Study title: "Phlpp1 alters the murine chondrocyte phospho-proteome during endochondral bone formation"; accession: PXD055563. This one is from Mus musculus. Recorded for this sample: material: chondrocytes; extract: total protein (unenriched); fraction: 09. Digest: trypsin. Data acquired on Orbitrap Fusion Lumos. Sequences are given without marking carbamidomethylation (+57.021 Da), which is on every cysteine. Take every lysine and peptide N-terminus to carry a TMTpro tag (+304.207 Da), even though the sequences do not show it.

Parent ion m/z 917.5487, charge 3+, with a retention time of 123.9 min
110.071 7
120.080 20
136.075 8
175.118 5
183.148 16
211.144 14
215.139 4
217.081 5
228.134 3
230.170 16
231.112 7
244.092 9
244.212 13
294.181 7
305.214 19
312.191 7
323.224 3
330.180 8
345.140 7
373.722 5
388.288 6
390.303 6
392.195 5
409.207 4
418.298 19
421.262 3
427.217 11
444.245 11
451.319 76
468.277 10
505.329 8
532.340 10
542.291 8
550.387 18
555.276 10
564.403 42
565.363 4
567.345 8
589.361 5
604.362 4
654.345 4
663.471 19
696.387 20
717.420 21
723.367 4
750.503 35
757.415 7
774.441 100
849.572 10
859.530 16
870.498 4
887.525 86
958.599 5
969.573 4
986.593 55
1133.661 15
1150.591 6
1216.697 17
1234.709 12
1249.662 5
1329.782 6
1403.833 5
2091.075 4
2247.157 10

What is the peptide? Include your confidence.
LNGQGLVFTLPLTDQVSVIK
P(correct): 99%

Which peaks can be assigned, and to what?
120.080 imm. F, 183.148 LP-CO internal, 211.144 LP internal, 215.139 TL internal, 217.081 TD internal, 228.134 QV internal, 244.092 DQ internal, 294.181 TLP-H2O internal, 305.214 whole tag, 312.191 TLP internal, 345.140 TDQ internal, 390.303 a1, 418.298 b1, 427.217 PLTD internal, 451.319 y1, 532.340 b2, 555.276 PLTDQ internal, 564.403 y2, 589.361 b3, 654.345 PLTDQV internal, 663.471 y3, 717.420 b4, 750.503 y4, 757.415 b5-NH3, 774.441 b5, 849.572 y5, 859.530 a6, 870.498 b6-NH3, 887.525 b6, 958.599 a7, 969.573 b7-NH3, 986.593 b7, 1133.661 b8, 1216.697 b9-H2O, 1234.709 b9, 1329.782 b10-H2O, 1403.833 y10

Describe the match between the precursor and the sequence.
Theoretical m/z = 917.5486, thus error = +0.1 ppm.

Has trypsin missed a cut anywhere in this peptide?
No site was missed.

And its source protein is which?
Splicing factor 3A subunit 1 (Sf3a1, Q8K4Z5), residues 720 to 739.